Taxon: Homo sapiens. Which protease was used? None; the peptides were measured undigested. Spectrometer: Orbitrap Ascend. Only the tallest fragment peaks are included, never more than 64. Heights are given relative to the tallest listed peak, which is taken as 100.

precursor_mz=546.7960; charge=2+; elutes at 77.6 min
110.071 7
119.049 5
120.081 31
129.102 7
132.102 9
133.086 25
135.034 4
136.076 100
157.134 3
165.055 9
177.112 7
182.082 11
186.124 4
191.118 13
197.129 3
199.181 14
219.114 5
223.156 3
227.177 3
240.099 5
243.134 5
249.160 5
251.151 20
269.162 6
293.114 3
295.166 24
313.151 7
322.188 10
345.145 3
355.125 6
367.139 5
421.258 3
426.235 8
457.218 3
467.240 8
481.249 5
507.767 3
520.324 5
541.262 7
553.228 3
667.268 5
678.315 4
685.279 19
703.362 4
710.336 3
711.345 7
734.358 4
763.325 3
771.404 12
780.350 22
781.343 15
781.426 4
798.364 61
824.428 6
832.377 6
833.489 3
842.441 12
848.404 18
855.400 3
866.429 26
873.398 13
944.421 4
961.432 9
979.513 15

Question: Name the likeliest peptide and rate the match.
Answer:
1) LHAPYELHL: firm

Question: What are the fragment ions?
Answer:
| m/z | ion |
|---|---|
| 110.071 | Imm-H |
| 132.102 | y1 |
| 136.076 | Imm-Y |
| 223.156 | a2 |
| 251.151 | b2 |
| 269.162 | y2 |
| 322.188 | b3 |
| 481.249 | b8(2+) |
| 711.345 | b6 |
| 771.404 | y6 |
| 824.428 | b7 |
| 842.441 | y7 |